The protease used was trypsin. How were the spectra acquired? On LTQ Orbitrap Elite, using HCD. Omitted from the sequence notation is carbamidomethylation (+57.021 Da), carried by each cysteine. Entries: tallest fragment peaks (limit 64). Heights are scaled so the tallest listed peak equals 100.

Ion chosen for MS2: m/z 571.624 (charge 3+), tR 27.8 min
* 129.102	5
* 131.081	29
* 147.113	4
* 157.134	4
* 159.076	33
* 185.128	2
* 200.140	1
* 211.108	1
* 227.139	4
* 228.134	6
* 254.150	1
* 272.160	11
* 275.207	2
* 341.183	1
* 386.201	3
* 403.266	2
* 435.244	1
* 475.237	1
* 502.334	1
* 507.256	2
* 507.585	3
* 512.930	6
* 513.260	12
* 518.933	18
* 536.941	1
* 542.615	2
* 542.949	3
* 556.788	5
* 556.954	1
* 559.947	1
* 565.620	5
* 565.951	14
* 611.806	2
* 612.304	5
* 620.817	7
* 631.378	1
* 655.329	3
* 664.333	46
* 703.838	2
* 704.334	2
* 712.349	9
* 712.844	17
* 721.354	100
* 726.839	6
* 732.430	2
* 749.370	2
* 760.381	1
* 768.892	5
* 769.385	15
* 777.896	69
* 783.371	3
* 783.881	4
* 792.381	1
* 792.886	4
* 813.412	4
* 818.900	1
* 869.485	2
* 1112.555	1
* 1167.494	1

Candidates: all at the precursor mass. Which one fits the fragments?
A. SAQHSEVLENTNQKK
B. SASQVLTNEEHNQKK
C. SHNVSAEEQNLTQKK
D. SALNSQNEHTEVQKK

SALNSQNEHTEVQKK, candidate D. Ion matches (b and y): 7 for A, 8 for B, 5 for C and 18 for D.

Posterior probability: 99%
Ions assigned: 147.113 y1 | 275.207 y2 | 403.266 y3 | 502.334 y4 | 631.378 y5 | 732.430 y6 | 869.485 y7 | 435.244 y7^2+ | 556.788 y9^2+ | 620.817 y10^2+ | 664.333 y11^2+ | 721.354 y12^2+ | 777.896 y13^2+ | 518.933 y13^3+ | 813.412 y14^2+ | 542.615 y14^3+ | 159.076 b2 | 272.160 b3 | 386.201 b4 | 783.881 b14^2+ | 129.102 y1-18 | 611.806 y10-18^2+ | 612.304 y10-17^2+ | 655.329 y11-18^2+ | 712.349 y12-18^2+ | 712.844 y12-17^2+ | 768.892 y13-18^2+ | 769.385 y13-17^2+ | 254.150 b3-18 | 131.081 a2 | 565.620 prec-18^3+ | 565.951 prec-17^3+ | 157.134 internal AL-28 | 185.128 internal AL | 200.140 internal LN-28 | 228.134 internal LN | 542.949 y14^3+ isotope